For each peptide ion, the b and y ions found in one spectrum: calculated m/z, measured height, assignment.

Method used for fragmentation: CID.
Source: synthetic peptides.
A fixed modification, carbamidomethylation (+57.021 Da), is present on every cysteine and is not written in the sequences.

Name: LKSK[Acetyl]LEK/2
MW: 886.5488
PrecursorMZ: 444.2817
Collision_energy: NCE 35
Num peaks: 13
147.113 4 y1+
242.186 13 b2+
276.155 4 y2+
329.218 7 b3+
371.229 4 b6++
387.740 22 y6++
389.239 5 y3+
499.324 4 b4+
559.345 12 y4+
612.408 4 b5+
646.377 100 y5+
741.451 14 b6+
774.472 6 y6+

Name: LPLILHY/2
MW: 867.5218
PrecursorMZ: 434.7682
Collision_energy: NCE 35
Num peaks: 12
182.081 12 y1+
211.144 11 b2+
319.140 3 y2+
324.228 6 b3+
329.700 15 y5++
344.231 19 b6++
378.226 100 y6++
545.308 10 y4+
550.396 2 b5+
658.392 26 y5+
687.455 11 b6+
755.445 15 y6+

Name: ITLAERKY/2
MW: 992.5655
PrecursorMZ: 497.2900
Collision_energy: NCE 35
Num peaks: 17
182.081 4 y1+
215.139 25 b2+
310.176 23 y2+
328.223 2 b3+
333.682 4 y5++
390.224 100 y6++
399.260 4 b4+
406.753 15 b7++
440.748 92 y7++
466.277 35 y3+
528.303 5 b5+
595.320 26 y4+
666.357 61 y5+
684.404 6 b6+
779.441 79 y6+
812.499 7 b7+
880.489 12 y7+

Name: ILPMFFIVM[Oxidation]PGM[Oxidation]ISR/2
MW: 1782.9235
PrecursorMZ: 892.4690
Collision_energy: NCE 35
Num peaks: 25
375.235 4 y3+
455.269 1 b4+
461.728 1 y8++
522.270 3 y4+
579.292 3 y5+
602.337 7 b5+
665.338 2 y11++
676.345 95 y6+
730.859 1 y12++
749.405 22 b6+
779.385 100 y13++
823.380 67 y7+
835.927 3 y14++
862.490 24 b7+
922.448 36 y8+
961.558 36 b8+
1035.533 17 y9+
1108.593 57 b9+
1182.601 15 y10+
1262.668 2 b11+
1329.669 8 y11+
1409.703 3 b12+
1522.787 3 b13+
1557.763 5 y13+
1609.819 1 b14+

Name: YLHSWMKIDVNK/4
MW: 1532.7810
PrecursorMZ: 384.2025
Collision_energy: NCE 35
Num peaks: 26
147.113 4 y1+
251.126 3 b4++
261.156 2 y2+
277.155 1 b2+
294.671 3 y5++
344.166 3 b5++
345.188 2 y8+++
353.853 1 b8+++
358.719 2 y6++
360.224 5 y3+
374.199 15 y9+++
392.195 2 b9+++
414.214 12 b3+
419.885 23 y10+++
424.239 22 y7++
425.218 3 b10+++
457.580 100 y11+++
463.232 8 b11+++
473.734 2 b7++
475.251 5 y4+
501.246 2 b4+
517.279 4 y8++
560.795 6 y9++
588.335 4 y5+
629.324 1 y10++
637.324 4 b10++

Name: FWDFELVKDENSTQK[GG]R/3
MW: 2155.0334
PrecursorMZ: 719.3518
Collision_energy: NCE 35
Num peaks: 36
323.685 1 y4++
334.155 20 b2+
367.201 2 y5++
417.257 6 y2+
424.223 4 y6++
449.182 15 b3+
488.744 4 y7++
533.274 2 b8++
545.315 10 y3+
546.257 6 y8++
590.787 4 b9++
596.250 6 b4+
610.305 35 y9++
646.363 17 y4+
655.309 15 b10++
659.839 18 y10++
712.330 3 b11++
725.293 2 b5+
733.395 9 y5+
755.846 6 b12++
780.902 29 y12++
806.370 4 b13++
838.377 6 b6+
847.438 9 y6+
854.437 48 y13++
870.399 4 b14++
911.950 100 y14++
937.445 9 b7+
976.481 6 y7+
991.468 5 b15++
1004.990 7 y15++
1065.540 1 b8+
1091.508 4 y8+
1180.567 3 b9+
1219.603 2 y9+
1309.610 2 b10+

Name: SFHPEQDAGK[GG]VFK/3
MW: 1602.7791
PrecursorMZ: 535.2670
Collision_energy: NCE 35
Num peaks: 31
235.108 10 b2+
294.181 25 y2+
299.635 1 b5++
318.197 8 y4++
346.708 12 y5++
363.664 13 b6++
372.167 30 b3+
382.227 48 y6++
393.250 27 y3+
421.177 29 b7++
439.740 12 y7++
456.696 36 b8++
469.219 3 b4+
485.207 8 b9++
503.769 6 y8++
568.291 2 y9++
598.262 16 b5+
606.276 23 b10++
616.817 53 y10++
635.388 18 y4+
655.810 35 b11++
685.347 56 y11++
692.409 100 y5+
726.321 13 b6+
729.344 77 b12++
758.881 3 y12++
763.446 20 y6+
841.348 41 b7+
878.473 15 y7+
912.385 12 b8+
969.406 6 b9+

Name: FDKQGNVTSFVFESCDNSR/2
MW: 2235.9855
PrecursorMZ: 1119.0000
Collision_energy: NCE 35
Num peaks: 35
376.194 15 y3+
491.221 4 y4+
519.256 10 b4+
576.278 2 b5+
651.252 8 y5+
674.285 2 y11++
690.321 4 b6+
738.284 52 y6+
774.343 2 y13++
789.389 13 b7+
831.365 2 y14++
867.326 27 y7+
873.893 5 b15++
890.437 7 b8+
923.905 2 y16++
977.469 7 b9+
988.428 100 b17++
1014.395 74 y8+
1031.944 1 b18++
1045.466 5 y18++
1113.463 3 y9+
1124.537 2 b10+
1223.605 23 b11+
1260.531 26 y10+
1347.563 41 y11+
1370.674 10 b12+
1448.611 72 y12+
1499.717 16 b13+
1547.679 15 y13+
1586.749 4 b14+
1661.722 8 y14+
1718.744 26 y15+
1746.779 1 b15+
1846.802 7 y16+
1861.806 11 b16+

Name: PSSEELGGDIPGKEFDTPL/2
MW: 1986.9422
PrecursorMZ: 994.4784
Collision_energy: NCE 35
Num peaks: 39
330.202 10 y3+
401.167 8 b4+
502.258 2 y9++
530.209 14 b5+
592.298 2 y5+
616.314 2 y11++
643.293 24 b6+
644.825 5 y12++
698.833 4 b14++
700.315 6 b7+
721.340 5 y6+
729.877 3 y14++
757.336 36 b8+
772.367 5 b15++
829.881 42 b16++
849.435 9 y7+
858.920 8 y16++
872.363 100 b9+
880.405 52 b17++
902.436 1 y17++
906.457 11 y8+
928.931 10 b18++
945.952 1 y18++
985.447 23 b10+
1003.509 68 y9+
1082.500 5 b11+
1116.594 38 y10+
1139.521 3 b12+
1231.620 7 y11+
1267.616 6 b13+
1288.642 11 y12+
1345.663 33 y13+
1396.659 8 b14+
1458.747 12 y14+
1543.728 10 b15+
1587.790 4 y15+
1658.754 27 b16+
1716.833 2 y16+
1759.802 48 b17+